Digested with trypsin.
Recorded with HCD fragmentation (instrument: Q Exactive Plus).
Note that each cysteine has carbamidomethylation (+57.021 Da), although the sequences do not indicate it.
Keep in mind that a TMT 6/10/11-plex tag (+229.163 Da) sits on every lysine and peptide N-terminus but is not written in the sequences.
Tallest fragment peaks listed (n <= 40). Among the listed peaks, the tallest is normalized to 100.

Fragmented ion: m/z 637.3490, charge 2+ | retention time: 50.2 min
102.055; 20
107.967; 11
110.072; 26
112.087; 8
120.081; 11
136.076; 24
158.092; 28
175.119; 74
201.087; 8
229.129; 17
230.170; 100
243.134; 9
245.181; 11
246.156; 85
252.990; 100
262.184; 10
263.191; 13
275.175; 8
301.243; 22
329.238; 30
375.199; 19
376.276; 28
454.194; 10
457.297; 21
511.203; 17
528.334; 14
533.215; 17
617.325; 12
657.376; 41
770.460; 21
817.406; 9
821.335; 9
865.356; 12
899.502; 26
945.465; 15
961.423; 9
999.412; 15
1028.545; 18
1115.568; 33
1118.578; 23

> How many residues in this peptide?
Residue count: 9.

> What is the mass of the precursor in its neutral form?
A neutral mass of 1272.683 Da follows from (m/z − 1.00728) × 2.

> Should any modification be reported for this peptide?
None to report.

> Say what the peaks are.
102.055 = imm E | 112.087 = imm R-17 | 158.092 = y1-17 | 175.119 = y1 | 201.087 = internal-AE | 229.129 = y2-17 | 230.170 = tag ion | 243.134 = internal-EL | 246.156 = y2 | 301.243 = a1 | 329.238 = b1 | 375.199 = y3 | 457.297 = b2 | 528.334 = b3 | 617.325 = y5 | 657.376 = b4 | 770.460 = b5 | 817.406 = y7 | 899.502 = b6 | 945.465 = y8 | 1028.545 = b7

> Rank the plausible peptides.
VQAELEEAR (0.99)

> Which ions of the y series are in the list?
y1, y2, y3, y5, y7 and y8.

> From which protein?
Lamin-B2 (Lmnb2, P21619), residues 102 to 110.

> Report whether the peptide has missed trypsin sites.
No missed cleavages.